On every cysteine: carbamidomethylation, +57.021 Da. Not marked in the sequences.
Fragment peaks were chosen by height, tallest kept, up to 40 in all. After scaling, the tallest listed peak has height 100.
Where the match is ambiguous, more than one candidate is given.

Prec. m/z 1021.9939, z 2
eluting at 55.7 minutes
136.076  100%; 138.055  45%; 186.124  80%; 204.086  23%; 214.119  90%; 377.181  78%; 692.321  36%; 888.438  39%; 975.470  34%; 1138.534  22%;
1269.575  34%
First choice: NVYINGIMYSPVSNTNEK, 90%
PTMs: none; Formula: C89H139N23O30S; Theoretical neutral mass: 2041.9779 Da; Explained intensity: 88%; Bond coverage: 7 of 17; Organism: Equus caballus; Observed mass: 2041.973 Da
Annotation:
136.076  100% imm. Y; 138.055  45% ?; 186.124  80% a2; 204.086  23% ?; 214.119  90% b2; 377.181  78% b3; 692.321  36% y6; 888.438  39% y8; 975.470  34% y9; 1138.534  22% y10;
1269.575  34% y11

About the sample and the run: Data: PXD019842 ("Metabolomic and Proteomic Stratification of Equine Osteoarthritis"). In terms of species, the sample is from Equus caballus. Digested with trypsin. What were the spectra measured on? Q Exactive.